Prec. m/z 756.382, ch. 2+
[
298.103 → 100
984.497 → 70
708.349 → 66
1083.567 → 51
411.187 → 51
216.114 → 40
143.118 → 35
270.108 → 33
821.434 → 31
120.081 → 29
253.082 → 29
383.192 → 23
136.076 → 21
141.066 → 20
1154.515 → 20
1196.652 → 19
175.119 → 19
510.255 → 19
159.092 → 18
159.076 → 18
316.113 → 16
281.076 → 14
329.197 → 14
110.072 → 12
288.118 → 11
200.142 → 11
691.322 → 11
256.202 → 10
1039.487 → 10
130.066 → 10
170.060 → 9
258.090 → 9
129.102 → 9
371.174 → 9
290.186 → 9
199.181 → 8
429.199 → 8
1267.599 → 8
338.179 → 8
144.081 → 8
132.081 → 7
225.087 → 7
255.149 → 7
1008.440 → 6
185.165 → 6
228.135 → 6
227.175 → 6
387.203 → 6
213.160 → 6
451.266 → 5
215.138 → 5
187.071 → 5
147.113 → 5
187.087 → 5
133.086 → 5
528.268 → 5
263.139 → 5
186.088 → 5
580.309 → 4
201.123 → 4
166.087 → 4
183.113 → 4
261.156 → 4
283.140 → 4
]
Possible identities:
1. [+57.0215]-EEIVYLPC[+57.0215]IYR (confidence 0.45)
2. E[+57.0215]EIVYLPC[+57.0215]IYR (confidence 0.30)
3. EE[+57.0215]IVYLPC[+57.0215]IYR (confidence 0.10)
Too few site-determining ions to place the modification firmly.
Observed mass: 1510.749 Da
Assigned peaks under the best match: 136.076: immonium Y | 159.076: a1 | 175.119: y1 | 185.165: IV-CO internal | 187.071: b1 | 213.160: IV internal | 258.090: PC[+57.0215] internal | 263.139: VY internal | 288.118: a2 | 298.103: b2-H2O | 316.113: b2 | 338.179: y2 | 371.174: LPC[+57.0215] internal | 411.187: b3-H2O | 429.199: b3 | 451.266: y3 | 510.255: b4-H2O | 528.268: b4 | 708.349: y5 | 821.434: y6 | 984.497: y7 | 1083.567: y8 | 1196.652: y9

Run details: The sample: material: lung. Proteins were proteolysed with trypsin. For these spectra the fragmentation method was HCD.